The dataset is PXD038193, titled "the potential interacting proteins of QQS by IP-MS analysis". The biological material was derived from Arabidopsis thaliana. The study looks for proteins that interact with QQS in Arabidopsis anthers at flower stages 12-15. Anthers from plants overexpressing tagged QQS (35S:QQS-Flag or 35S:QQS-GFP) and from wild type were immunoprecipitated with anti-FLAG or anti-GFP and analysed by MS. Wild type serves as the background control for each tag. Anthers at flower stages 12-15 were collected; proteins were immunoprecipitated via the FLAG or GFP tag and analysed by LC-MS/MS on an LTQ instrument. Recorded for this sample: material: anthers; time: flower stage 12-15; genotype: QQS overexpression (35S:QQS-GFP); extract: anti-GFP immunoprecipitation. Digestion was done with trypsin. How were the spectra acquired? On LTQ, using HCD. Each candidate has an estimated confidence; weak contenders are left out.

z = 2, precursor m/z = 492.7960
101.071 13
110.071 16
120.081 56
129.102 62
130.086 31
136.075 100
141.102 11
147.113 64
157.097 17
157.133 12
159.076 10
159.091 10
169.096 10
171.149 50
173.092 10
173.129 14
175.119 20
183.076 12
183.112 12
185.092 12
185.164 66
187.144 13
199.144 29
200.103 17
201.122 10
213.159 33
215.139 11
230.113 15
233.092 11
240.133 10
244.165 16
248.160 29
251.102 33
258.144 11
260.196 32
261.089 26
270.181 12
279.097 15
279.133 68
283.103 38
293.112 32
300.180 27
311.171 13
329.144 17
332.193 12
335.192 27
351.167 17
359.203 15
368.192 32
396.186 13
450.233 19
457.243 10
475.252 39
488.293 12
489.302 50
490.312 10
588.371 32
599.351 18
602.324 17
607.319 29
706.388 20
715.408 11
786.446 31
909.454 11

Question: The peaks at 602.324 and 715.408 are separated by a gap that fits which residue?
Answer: Observed 113.084, residue mass 113.084, matched to leucine or isoleucine (L/I).

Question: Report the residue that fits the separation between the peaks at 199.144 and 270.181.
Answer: That is a gap of 71.037, so it matches alanine (A) (residue mass 71.037).

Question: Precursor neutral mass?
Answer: It comes to 983.577 Da, via (m/z − 1.00728) × 2.

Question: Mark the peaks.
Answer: 147.113 y1 | 332.193 y4 | 602.324 y7 | 715.408 y8 | 786.446 y9 | 199.144 b2 | 270.181 b3 | 129.102 y1-18 | 130.086 y1-17 | 258.144 y3-17 | 171.149 a2

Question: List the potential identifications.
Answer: {"VVALGNVGAGK": "98%"}

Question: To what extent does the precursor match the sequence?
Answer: The calculated m/z is 492.7955, so the error is +1.1 ppm.